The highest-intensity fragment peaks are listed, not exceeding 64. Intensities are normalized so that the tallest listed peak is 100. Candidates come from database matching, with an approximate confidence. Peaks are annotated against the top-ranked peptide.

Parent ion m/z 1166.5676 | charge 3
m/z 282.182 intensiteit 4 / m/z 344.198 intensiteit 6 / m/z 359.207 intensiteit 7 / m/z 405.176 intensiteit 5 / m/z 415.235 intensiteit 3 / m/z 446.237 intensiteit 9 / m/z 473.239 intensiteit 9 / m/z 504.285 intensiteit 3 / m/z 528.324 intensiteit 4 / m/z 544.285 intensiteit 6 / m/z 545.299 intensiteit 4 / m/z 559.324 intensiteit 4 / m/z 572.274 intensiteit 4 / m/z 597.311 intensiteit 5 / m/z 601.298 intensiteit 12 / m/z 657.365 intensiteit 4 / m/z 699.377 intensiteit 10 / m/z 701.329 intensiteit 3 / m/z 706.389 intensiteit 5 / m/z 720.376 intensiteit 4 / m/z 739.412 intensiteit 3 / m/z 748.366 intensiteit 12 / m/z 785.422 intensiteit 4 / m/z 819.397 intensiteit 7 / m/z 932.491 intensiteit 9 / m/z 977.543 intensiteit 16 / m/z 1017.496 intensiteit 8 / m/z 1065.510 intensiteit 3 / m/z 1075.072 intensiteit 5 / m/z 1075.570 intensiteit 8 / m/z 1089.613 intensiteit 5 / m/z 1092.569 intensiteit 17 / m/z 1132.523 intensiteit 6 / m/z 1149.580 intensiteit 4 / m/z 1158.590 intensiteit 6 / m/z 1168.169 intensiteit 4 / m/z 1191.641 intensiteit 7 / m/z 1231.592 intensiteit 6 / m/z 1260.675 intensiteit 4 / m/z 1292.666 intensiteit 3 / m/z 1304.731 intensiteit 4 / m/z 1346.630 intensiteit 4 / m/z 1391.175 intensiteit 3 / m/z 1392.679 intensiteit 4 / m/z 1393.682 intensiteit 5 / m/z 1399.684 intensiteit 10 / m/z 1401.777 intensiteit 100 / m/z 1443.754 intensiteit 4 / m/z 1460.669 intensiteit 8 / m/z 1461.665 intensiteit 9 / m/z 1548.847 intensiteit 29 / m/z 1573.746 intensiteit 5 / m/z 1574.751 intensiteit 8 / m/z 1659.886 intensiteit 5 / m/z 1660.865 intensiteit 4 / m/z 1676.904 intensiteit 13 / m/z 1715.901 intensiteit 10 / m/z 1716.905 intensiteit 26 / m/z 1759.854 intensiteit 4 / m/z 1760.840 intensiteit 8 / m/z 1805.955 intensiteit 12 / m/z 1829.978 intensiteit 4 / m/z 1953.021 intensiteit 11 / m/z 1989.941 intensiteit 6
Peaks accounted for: 597.311 y(5), 1017.496 y(8) +C(cam)FL, 1132.523 y(9) +D, 1231.592 y(10) +V, 1346.630 y(11) +D, 1460.669 y(12) +N, 1573.746 y(13) +L, 701.329 b(6), 1461.665 y(12) isotope, 1574.751 y(13) isotope
Proposed sequence: FPNNVEPVTNHFITQWLNDVDC(cam)FLGLHDR (0.90)
Modified residues: carbamidomethylation on C22; Formula: C158H229N43O46S; Theoretical neutral mass: 3496.6623 Da; Intensity explained: 11%; Bonds covered: 8 of 28; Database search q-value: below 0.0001; Source protein: Importin-7 (IPO7, O95373); Location: 806-834; Species: Homo sapiens

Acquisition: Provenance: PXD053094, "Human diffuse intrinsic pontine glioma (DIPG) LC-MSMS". The analysed material came from Homo sapiens. Experimental condition: material: anti-Flag immunoprecipitate from whole-cell lysate; extract: Flag affinity pull-down, SDS-PAGE gel bands. Cleavage enzyme: trypsin. MS2 spectra: HCD, acquired on Q Exactive HF.